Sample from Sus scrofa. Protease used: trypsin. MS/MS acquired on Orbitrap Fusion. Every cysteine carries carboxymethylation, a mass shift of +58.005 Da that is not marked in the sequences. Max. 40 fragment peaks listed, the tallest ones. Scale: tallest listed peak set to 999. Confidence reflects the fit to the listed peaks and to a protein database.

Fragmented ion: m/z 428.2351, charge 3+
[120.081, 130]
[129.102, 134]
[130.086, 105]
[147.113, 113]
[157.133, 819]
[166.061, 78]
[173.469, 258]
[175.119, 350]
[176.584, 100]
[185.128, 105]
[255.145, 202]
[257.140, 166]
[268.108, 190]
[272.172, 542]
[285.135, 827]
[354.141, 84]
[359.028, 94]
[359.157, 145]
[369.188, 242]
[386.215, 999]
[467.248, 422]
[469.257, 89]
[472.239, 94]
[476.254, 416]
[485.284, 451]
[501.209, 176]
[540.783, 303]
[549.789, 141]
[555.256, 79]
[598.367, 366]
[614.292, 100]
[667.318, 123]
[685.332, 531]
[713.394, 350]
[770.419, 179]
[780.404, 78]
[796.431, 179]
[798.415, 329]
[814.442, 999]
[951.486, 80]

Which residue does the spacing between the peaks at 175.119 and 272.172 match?
Delta = 97.053; match: proline (P) (residue mass 97.053).

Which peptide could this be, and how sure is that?
ALFHTDLVNPR
Probability: 0.99

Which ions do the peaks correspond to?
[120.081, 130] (imm(F))
[129.102, 134] (none)
[130.086, 105] (none)
[147.113, 113] (none)
[157.133, 819] (a2)
[166.061, 78] (none)
[173.469, 258] (none)
[175.119, 350] (y1)
[176.584, 100] (none)
[185.128, 105] (b2)
[255.145, 202] (y2-NH3)
[257.140, 166] (int(FH-CO))
[268.108, 190] (none)
[272.172, 542] (y2)
[285.135, 827] (int(FH))
[354.141, 84] (int(HTD))
[359.028, 94] (none)
[359.157, 145] (none)
[369.188, 242] (y3-NH3)
[386.215, 999] (y3)
[467.248, 422] (y8-H2O(2+))
[469.257, 89] (b4)
[472.239, 94] (none)
[476.254, 416] (y8(2+))
[485.284, 451] (y4)
[501.209, 176] (int(FHTD))
[540.783, 303] (y9-H2O(2+))
[549.789, 141] (y9(2+))
[555.256, 79] (none)
[598.367, 366] (y5)
[614.292, 100] (none)
[667.318, 123] (b6-H2O)
[685.332, 531] (b6)
[713.394, 350] (y6)
[770.419, 179] (a7)
[780.404, 78] (b7-H2O)
[796.431, 179] (y7-H2O)
[798.415, 329] (b7)
[814.442, 999] (y7)
[951.486, 80] (none)

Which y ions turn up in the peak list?
y1, y2, y3, y4, y5, y6, y7, y8 and y9.

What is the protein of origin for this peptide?
Nidogen-2 (NID2, A0A8D1KR58), residues 1238 to 1248; the same sequence is also encoded elsewhere (other genes: 3).

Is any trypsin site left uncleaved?
There are none.